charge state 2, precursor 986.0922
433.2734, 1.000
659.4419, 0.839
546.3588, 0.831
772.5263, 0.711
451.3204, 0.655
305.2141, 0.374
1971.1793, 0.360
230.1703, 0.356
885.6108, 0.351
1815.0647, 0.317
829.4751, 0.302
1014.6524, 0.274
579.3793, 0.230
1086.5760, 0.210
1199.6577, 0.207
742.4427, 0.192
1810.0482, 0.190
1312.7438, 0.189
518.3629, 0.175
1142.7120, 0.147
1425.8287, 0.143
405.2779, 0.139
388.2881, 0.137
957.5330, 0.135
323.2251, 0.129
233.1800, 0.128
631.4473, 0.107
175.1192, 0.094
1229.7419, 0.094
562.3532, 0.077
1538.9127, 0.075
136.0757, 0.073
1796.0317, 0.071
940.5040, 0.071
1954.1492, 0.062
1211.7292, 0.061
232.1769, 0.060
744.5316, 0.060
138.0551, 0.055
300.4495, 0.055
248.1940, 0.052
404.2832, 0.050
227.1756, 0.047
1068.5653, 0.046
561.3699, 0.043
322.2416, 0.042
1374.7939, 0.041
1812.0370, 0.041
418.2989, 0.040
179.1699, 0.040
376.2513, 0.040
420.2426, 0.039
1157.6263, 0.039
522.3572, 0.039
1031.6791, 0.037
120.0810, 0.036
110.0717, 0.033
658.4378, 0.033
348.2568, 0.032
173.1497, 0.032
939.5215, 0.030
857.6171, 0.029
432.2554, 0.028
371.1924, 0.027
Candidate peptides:
* (+304.21)-QIILLEQSYQK(+304.21)	almost certain, 99%
Modified residues: a TMTpro tag on the N-terminus and a TMTpro tag on K11
Mass error: +0.0 ppm
Intensity explained: 78%
Cleavages seen: 10 of 10
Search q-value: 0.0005
Protein match: Intermembrane lipid transfer protein VPS13C (VPS13C, Q709C8)
Protein's organism: Homo sapiens
Neutral mass: 1970.170 Da
Interpreted peaks: 433.2734 -> b1 | 659.4419 -> b3 | 546.3588 -> b2 | 772.5263 -> b4 | 451.3204 -> y1 | 305.2141 -> whole tag | 1971.1793 -> precursor | 885.6108 -> b5 | 829.4751 -> y4 | 1014.6524 -> b6 | 579.3793 -> y2 | 1086.5760 -> y6 | 1199.6577 -> y7 | 742.4427 -> y3 | 1312.7438 -> y8 | 518.3629 -> a2 | 1142.7120 -> b7 | 1425.8287 -> y9 | 405.2779 -> a1 | 957.5330 -> y5 | 631.4473 -> a3 | 1229.7419 -> b8 | 562.3532 -> y2-NH3 | 1538.9127 -> y10 | 136.0757 -> imm(Y) | 940.5040 -> y5-NH3 | 1211.7292 -> b8-H2O | 744.5316 -> a4 | 227.1756 -> internal-II | 1068.5653 -> y6-H2O | 561.3699 -> y2-H2O | 1374.7939 -> b9-H2O | 939.5215 -> y5-H2O | 857.6171 -> a5 | 371.1924 -> internal-LEQ

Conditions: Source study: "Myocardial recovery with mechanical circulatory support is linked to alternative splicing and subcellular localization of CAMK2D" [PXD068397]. Organism(s): Homo sapiens. The sample was digested using trypsin. Spectra from Q Exactive HF-X. Peaks come from MaxQuant's processed lists, in which most multiply charged fragments are given as 1+.